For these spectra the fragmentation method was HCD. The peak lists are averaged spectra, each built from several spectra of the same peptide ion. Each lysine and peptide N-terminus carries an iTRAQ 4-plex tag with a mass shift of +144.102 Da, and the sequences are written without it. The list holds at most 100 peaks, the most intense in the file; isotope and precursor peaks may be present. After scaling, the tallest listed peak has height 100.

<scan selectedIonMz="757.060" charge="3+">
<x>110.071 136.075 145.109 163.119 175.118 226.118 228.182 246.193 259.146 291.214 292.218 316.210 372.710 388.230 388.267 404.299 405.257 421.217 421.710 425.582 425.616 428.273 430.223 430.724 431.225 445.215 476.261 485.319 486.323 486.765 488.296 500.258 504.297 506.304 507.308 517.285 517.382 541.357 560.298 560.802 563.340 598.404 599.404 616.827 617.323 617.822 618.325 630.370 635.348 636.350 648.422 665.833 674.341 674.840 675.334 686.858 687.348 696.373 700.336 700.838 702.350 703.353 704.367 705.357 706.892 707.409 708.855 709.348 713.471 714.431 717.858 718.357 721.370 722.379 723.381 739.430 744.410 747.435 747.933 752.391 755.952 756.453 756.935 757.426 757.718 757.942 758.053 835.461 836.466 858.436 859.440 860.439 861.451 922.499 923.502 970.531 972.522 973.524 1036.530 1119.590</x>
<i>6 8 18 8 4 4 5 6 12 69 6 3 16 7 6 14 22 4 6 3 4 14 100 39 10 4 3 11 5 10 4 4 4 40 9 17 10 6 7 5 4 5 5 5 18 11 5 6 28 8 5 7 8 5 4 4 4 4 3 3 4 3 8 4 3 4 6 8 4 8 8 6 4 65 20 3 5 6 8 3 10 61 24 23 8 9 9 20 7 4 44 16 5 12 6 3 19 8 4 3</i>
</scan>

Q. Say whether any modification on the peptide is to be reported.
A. None to report.

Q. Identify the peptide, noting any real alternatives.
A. RTDINDIFNNSLSETNK
Confidence: almost certain

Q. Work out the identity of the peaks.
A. whole tag at 145.109; b3++ at 259.146; y1 at 291.214; y1 isotope at 292.218; b5++ at 372.710; y2-NH3 at 388.230; y2 at 405.257; b6-H2O++ at 421.217; b6-NH3++ at 421.710; b6++ at 430.223; b6++ isotope at 430.724; b6++ 2nd isotope at 431.225; b7++ at 486.765; y3-H2O at 488.296; b3-NH3 at 500.258; y3 at 506.304; y3 isotope at 507.308; b3 at 517.285; b8++ at 560.298; b8++ isotope at 560.802; b9++ at 617.323; b9++ isotope at 617.822; b9++ 2nd isotope at 618.325; b4 at 630.370; y4 at 635.348; y4 isotope at 636.350; b10-NH3++ at 665.833; b10++ at 674.341; b10++ isotope at 674.840; b10++ 2nd isotope at 675.334; y5-H2O at 704.367; y5-NH3 at 705.357; b11-H2O++ at 708.855; b11-NH3++ at 709.348; b11++ at 717.858; b11++ isotope at 718.357; y5 at 722.379; y5 isotope at 723.381; b5 at 744.410; y6 at 835.461; y6 isotope at 836.466; b6 at 859.440; b6 isotope at 860.439; b6 2nd isotope at 861.451; y7 at 922.499; y7 isotope at 923.502; b7 at 972.522; b7 isotope at 973.524; y8 at 1036.530; b8 at 1119.590

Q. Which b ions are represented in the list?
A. b3, b4, b5, b6, b7, b8, b9, b10 and b11.

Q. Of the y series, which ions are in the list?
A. y1, y2, y3, y4, y5, y6, y7 and y8.

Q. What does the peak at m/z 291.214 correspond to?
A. Assignment for m/z 291.214: y1, i.e. the last residue (K), charge 1+.